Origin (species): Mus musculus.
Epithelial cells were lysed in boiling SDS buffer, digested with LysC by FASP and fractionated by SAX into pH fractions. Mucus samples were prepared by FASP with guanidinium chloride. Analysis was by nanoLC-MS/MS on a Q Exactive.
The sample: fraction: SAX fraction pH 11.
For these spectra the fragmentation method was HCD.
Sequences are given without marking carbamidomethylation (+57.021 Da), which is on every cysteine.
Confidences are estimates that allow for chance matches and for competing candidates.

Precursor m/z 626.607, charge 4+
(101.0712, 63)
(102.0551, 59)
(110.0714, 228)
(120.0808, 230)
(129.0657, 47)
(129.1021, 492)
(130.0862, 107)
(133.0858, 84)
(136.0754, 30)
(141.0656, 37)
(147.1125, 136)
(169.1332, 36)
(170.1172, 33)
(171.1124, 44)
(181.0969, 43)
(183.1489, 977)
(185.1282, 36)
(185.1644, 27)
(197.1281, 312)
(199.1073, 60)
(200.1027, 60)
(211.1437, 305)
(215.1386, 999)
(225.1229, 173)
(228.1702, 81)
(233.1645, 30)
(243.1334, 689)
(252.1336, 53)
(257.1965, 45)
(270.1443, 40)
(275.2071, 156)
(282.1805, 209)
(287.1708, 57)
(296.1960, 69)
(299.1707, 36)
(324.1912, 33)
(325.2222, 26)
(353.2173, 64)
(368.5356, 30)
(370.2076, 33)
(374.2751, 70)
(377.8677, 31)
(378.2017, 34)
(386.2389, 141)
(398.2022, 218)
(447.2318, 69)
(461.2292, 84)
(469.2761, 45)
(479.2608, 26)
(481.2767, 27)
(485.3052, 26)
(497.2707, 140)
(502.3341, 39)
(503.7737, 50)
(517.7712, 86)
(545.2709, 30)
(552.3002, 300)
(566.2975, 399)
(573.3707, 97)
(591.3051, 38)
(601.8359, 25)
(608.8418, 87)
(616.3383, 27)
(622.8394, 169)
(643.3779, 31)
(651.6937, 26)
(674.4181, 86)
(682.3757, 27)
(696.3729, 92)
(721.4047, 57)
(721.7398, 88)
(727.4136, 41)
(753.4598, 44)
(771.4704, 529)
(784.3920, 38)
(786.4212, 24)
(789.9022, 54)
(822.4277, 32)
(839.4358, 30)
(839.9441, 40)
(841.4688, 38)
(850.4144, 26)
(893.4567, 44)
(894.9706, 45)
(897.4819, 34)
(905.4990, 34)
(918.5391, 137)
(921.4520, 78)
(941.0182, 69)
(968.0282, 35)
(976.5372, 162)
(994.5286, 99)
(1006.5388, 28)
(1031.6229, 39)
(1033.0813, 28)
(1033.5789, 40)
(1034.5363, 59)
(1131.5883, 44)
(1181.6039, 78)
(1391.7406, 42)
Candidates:
1. ELVPIAAQLDREHLFPTAQVKK [99%]
Bonds covered: 17 of 21; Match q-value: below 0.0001; Protein's organism: Mus musculus; Observed mass: 2502.399 Da
Assigned peaks: 101.0712 is imm Q, 102.0551 is a1, 110.0714 is imm H, 120.0808 is imm F, 129.1021 is y1-H2O, 130.0862 is y1-NH3, 147.1125 is y1, 169.1332 is internal VP-CO, 171.1124 is internal PT-CO, 181.0969 is internal PT-H2O, 183.1489 is internal PI-CO, 185.1282 is internal IA, 197.1281 is internal VP, 199.1073 is internal PT, 200.1027 is internal AQ, 211.1437 is internal PI, 215.1386 is a2, 225.1229 is b2-H2O, 228.1702 is internal VK, 243.1334 is b2, 252.1336 is internal PTA-H2O, 257.1965 is y2-H2O, 270.1443 is internal PTA, 275.2071 is y2, 282.1805 is internal PIA, 299.1707 is internal AQV, 324.1912 is b3-H2O, 353.2173 is internal PIAA, 374.2751 is y3, 386.2389 is y7++, 398.2022 is internal PTAQ, 481.2767 is internal PIAAQ, 485.3052 is y4-NH3, 497.2707 is internal PTAQV, 502.3341 is y4, 573.3707 is y5, 674.4181 is y6, 721.4047 is y19+++, 721.7398 is y19+++ 13C, 727.4136 is y12++, 753.4598 is y7-H2O, 771.4704 is y7, 841.4688 is y14++, 905.4990 is y15++, 918.5391 is y8, 941.0182 is y16++, 968.0282 is y17-NH3++, 976.5372 is y17++, 1031.6229 is y9, 1033.0813 is y18++, 1033.5789 is y18++ 13C